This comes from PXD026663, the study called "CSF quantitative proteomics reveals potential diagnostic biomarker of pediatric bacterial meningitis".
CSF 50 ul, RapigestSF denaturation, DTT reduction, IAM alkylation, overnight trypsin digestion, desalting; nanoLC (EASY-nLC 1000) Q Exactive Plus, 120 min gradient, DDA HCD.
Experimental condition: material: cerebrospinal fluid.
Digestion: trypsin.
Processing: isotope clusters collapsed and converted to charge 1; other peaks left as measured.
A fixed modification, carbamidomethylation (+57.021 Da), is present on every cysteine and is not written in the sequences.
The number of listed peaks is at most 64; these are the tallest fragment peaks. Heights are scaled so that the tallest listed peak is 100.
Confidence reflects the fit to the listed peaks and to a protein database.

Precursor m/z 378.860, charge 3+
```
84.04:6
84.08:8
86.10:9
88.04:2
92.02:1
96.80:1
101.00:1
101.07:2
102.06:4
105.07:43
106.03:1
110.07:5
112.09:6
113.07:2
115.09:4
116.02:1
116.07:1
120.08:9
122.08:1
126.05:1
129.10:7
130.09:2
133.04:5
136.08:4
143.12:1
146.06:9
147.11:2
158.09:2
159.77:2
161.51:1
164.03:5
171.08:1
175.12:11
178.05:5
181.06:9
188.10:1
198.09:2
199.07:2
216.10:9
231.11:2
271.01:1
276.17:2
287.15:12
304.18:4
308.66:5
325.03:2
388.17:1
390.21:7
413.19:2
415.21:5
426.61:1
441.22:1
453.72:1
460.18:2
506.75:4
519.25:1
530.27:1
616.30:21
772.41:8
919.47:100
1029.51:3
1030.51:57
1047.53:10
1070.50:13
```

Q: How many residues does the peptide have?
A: It contains 9 residues.

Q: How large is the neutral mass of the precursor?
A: The expression (m/z − 1.00728) × 3 evaluates to 1133.558 Da.

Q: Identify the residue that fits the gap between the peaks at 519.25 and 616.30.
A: gap=97.05; residue=proline (P); residue mass=97.05

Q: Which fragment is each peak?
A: 175.12 -> y1 +R, 276.17 -> y2 +T, 390.21 -> y3 +N, 519.25 -> y4 +E, 616.30 -> y5 +P, 308.66 -> y5²⁺, 772.41 -> y6 +R, 919.47 -> y7 +F, 1047.53 -> y8 +Q, 216.10 -> b2 +SQ, 158.09 -> y1-NH3, 1030.51 -> y8-NH3, 198.09 -> b2-H2O, 199.07 -> b2-NH3, 188.10 -> a2, 304.18 -> internal FR, 530.27 -> internal FRPE, 84.04 -> imm. E-H2O, 101.07 -> imm. Q, 102.06 -> imm. E, 112.09 -> imm. R-NH3, 120.08 -> imm. F

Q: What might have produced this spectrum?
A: SQFRPENTR [confident]

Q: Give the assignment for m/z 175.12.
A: That peak, m/z 175.12, is y1: the last residue (R), charge 1+.

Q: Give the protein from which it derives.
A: Neuroserpin (SERPINI1, Q99574), residues 192 to 200.